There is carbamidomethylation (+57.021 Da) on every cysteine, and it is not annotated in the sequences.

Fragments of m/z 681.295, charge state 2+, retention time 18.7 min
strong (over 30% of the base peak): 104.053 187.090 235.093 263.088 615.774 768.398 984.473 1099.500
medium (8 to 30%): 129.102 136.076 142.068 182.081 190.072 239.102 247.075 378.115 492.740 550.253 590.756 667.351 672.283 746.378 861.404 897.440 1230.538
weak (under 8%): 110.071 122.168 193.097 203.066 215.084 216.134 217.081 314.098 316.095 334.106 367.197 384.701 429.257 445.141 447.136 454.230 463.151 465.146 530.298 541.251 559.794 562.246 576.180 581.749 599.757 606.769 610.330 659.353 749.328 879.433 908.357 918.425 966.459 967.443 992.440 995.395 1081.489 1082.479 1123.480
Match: MMDSETGRSKGY [0.99]
Elemental formula: C54H88N16O21S2
Calculated mass: 1360.5751 Da
Backbone bonds with an ion: 11 of 11
From protein: RNA-binding protein 39 (RBM39, Q14498)
Position in protein: 282-293
Taxon: Homo sapiens
Precursor neutral mass: 1360.575 Da
Order taken from the database: none
Identified fragments:
* 104.05 = imm M
* 136.08 = imm Y
* 182.08 = y1
* 203.07 = internal-DS
* 216.13 = internal-SK
* 217.08 = internal-SE
* 235.09 = a2
* 239.10 = y2
* 247.08 = internal-MD
* 263.09 = b2
* 316.10 = internal-MDS-H2O
* 334.11 = internal-MDS
* 367.20 = y3
* 378.12 = b3
* 384.70 = y7++
* 429.26 = internal-GRSK
* 447.14 = b4-H2O
* 454.23 = y4
* 463.15 = internal-MDSE
* 465.15 = b4
* 492.74 = y9++
* 541.25 = y10-H2O++
* 550.25 = y10++
* 562.25 = b10++
* 576.18 = b5-H2O
* 581.75 = b11-H2O++
* 590.76 = b11++
* 606.77 = y11-H2O++
* 610.33 = y5
* 615.77 = y11++
* 667.35 = y6
* 672.28 = precursor-H2O++
* 768.40 = y7
* 879.43 = y8-H2O
* 897.44 = y8
* 908.36 = b8
* 966.46 = y9-H2O
* 967.44 = y9-NH3
* 984.47 = y9
* 995.40 = b9
* 1081.49 = y10-H2O
* 1082.48 = y10-NH3
* 1099.50 = y10
* 1123.48 = b10
* 1230.54 = y11

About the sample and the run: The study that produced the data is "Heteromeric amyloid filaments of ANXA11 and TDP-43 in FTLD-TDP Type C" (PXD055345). Material from Homo sapiens was analysed. The sample: material: prefrontal cortex, sarkosyl-insoluble filament extract; clinical group: FTLD-TDP type C; extract: sarkosyl-insoluble, chymotrypsin digest; fraction: 1. Protein cleavage by chymotrypsin. Instrument: Q Exactive Plus, HCD.